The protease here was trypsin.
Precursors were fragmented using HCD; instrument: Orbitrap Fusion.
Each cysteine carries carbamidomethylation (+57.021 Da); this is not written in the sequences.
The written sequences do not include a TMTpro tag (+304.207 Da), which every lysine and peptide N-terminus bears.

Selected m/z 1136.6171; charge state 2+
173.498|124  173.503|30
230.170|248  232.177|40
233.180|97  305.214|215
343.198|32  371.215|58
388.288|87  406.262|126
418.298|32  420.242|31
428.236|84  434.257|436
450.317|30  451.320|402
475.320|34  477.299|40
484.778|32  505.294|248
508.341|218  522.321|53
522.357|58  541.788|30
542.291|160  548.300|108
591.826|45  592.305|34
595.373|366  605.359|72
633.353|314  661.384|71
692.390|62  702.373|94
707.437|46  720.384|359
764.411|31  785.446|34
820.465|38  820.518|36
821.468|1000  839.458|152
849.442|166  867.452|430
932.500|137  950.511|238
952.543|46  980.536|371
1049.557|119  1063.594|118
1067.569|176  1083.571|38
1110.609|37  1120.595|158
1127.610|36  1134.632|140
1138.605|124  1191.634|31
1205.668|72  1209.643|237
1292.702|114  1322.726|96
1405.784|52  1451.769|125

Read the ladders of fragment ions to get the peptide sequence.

The precursor sits at m/z 1136.6171 with charge 2+, so the neutral mass is 2271.220 Da.

The y-ion series, read from the C-terminus, with a start of 19.018 (water plus a proton):
y1 451.320: +432.302 = K(+304.21)
y2 508.341: +57.021 = G
y3 595.373: +87.032 = S
y5 821.468: +226.095 = a gap that may be E + P (this step gives no order)
y6 950.511: +129.043 = E
y7 1063.594: +113.083 = L/I
y8 1134.632: +71.038 = A
y9 1205.668: +71.036 = A
y10 1292.702: +87.034 = S
y11 1405.784: +113.082 = L/I
From the last y ion to the whole peptide (MH+): 866.44 = a gap (residues unknown)

The b series is read from the N-terminus and starts from a proton (1.007):
b1 434.257: +433.250 = E with the terminal +304.21
b2 505.294: +71.037 = A
b3 633.353: +128.059 = Q
b4 720.384: +87.031 = S
b5 867.452: +147.068 = F
b6 980.536: +113.084 = L/I
b7 1067.569: +87.033 = S
b8 1138.605: +71.036 = A
b9 1209.643: +71.038 = A
b10 1322.726: +113.083 = L/I
b11 1451.769: +129.043 = E

The steps fix EAQSFLSAALE[226.095 Da]SGK, where a mass stands for residues that they leave open. I and L are not distinguished.

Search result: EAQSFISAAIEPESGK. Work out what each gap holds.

- PE: calculated 226.095, observed 226.095
Total: 2271.224 Da calculated, 2271.220 Da from the precursor.

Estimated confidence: 0.99
Fragment annotation:
ion	m/z
y(1) +K	451.320
y(2) +G	508.341
y(3) +S	595.373
y(5) +PE	821.468
y(6) +E	950.511
y(7) +I	1063.594
y(8) +A	1134.632
y(9) +A	1205.668
y(10) +S	1292.702
y(11) +I	1405.784
b(1) +E	434.257
b(2) +A	505.294
b(3) +Q	633.353
b(4) +S	720.384
b(5) +F	867.452
b(6) +I	980.536
b(7) +S	1067.569
b(8) +A	1138.605
b(9) +A	1209.643
b(10) +I	1322.726
b(11) +E	1451.769
y(6)-18	932.500
b(4)-18	702.373
b(5)-18	849.442
b(7)-18	1049.557
b(8)-18	1120.595
b(9)-18	1191.634
a(1)	406.262
a(2)	477.299
a(3)	605.359
a(4)	692.390
a(5)	839.458
a(6)	952.543
a(8)	1110.609
parent-18^2	1127.610
int(ISAA)	343.198
intact tag	305.214